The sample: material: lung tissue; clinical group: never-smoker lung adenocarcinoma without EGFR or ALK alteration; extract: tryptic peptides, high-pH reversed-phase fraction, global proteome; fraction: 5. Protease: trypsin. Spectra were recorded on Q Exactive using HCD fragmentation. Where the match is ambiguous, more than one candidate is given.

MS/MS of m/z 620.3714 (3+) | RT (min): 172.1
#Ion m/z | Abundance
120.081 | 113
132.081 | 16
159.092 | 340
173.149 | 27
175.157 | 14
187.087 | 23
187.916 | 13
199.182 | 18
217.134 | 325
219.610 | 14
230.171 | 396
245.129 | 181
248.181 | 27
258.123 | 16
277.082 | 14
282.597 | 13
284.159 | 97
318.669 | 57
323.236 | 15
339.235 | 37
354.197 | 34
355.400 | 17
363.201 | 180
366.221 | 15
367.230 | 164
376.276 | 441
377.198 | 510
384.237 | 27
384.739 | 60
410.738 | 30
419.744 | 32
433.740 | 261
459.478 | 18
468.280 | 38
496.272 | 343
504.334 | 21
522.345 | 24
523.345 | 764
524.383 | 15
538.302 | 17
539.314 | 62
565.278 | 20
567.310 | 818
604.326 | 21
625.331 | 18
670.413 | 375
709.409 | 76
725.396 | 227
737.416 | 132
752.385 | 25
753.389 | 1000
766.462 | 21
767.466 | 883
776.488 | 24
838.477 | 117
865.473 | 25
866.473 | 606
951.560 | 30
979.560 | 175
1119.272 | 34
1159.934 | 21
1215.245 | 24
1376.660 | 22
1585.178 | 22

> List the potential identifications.
[TMT6plex]-HEAWLLLPFFK[TMT6plex]
Confidence in the match: near certain, 99%

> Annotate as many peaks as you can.
376.28 (y1) | 523.35 (y2) | 670.41 (y3) | 767.47 (y4) | 384.24 (y4(2+)) | 367.23 (b1) | 496.27 (b2) | 567.31 (b3) | 284.16 (b3(2+)) | 753.39 (b4) | 377.20 (b4(2+)) | 866.47 (b5) | 433.74 (b5(2+)) | 979.56 (b6) | 339.24 (a1) | 468.28 (a2) | 539.31 (a3) | 725.40 (a4) | 838.48 (a5) | 951.56 (a6) | 217.13 (int. PF-CO) | 245.13 (int. PF) | 258.12 (int. AW) | 120.08 (F immonium) | 159.09 (W immonium) | 230.17 (intact tag)

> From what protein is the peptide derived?
Serine/threonine-protein kinase 16 (STK16, O75716), residues 92 to 102.

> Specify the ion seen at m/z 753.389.
Identity of m/z 753.389: b4 - the first 4 residues (HEAW), charge 1+.

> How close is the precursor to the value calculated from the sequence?
+0.7 ppm, based on a calculated m/z of 620.3710.